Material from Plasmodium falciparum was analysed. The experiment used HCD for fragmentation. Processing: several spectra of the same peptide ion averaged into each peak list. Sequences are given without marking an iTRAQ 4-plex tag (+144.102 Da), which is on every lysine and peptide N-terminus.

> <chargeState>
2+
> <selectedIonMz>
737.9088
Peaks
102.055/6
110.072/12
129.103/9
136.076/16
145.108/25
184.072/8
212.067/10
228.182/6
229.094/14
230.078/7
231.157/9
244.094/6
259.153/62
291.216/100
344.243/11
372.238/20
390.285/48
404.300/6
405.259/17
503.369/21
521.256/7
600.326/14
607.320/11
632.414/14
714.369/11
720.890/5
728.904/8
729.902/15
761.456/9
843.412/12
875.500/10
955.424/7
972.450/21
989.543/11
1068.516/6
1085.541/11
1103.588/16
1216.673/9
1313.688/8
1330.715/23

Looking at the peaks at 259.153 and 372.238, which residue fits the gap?
Gap 113.085: leucine or isoleucine (L/I), residue mass 113.084.

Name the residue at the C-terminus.
It is lysine (K).

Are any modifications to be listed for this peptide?
None.

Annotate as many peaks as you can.
102.055 immonium E, 145.108 cleaved tag, 229.094 internal NN, 231.157 a1, 244.094 internal NE, 259.153 b1, 291.216 y1, 344.243 a2, 372.238 b2, 390.285 y2, 503.369 y3, 600.326 b4, 632.414 y4, 714.369 b5, 728.904 p-H2O^2, 761.456 y5, 843.412 b6, 875.500 y6, 955.424 b7-NH3, 972.450 b7, 989.543 y7, 1068.516 b8-NH3, 1085.541 b8, 1103.588 y8, 1216.673 y9

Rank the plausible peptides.
* NINNNEEIVK 99%

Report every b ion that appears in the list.
b1, b2, b4, b5, b6, b7 and b8.

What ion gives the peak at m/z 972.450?
mz=972.450; ion=b7; description=the first 7 residues (NINNNEE), charge 1+

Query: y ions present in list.
y1, y2, y3, y4, y5, y6, y7, y8 and y9.